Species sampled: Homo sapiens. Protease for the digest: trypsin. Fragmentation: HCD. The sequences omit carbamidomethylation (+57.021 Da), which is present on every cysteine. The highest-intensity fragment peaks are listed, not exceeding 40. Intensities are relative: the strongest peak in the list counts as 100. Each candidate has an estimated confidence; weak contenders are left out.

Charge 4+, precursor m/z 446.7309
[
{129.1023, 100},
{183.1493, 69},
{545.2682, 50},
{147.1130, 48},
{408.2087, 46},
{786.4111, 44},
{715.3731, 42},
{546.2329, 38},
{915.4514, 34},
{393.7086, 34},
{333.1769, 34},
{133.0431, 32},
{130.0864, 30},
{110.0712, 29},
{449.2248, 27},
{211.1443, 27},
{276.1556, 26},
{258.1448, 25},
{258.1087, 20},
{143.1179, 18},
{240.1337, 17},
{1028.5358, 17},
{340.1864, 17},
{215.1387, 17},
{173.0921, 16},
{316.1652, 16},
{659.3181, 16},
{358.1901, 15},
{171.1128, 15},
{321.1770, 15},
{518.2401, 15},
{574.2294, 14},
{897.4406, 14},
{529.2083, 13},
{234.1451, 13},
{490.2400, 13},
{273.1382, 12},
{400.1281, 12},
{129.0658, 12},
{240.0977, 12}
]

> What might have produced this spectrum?
IKEQCPLEAGLHSSSK [near certain, 99%]

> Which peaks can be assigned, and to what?
H immonium = 110.0712, internal AG = 129.0658, y1-H2O = 129.1023, y1-NH3 = 130.0864, C(cam) immonium = 133.0431, internal GL-CO = 143.1179, y1 = 147.1130, internal GL = 171.1128, internal PL-CO = 183.1493, internal PL = 211.1443, y2 = 234.1451, internal EQ-H2O = 240.0977, internal KE-H2O = 240.1337, internal EQ = 258.1087, internal KE = 258.1448, y5++ = 273.1382, y3 = 321.1770, internal PLE = 340.1864, y7++ = 358.1901, y8++ = 393.7086, y4 = 408.2087, y9-H2O++ = 449.2248, y5 = 545.2682, internal KEQC = 546.2329, b5 = 659.3181, y7 = 715.3731, y8 = 786.4111, y9-H2O = 897.4406, y9 = 915.4514, y10 = 1028.5358

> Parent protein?
Supervillin (SVIL, O95425), residues 1945 to 1960.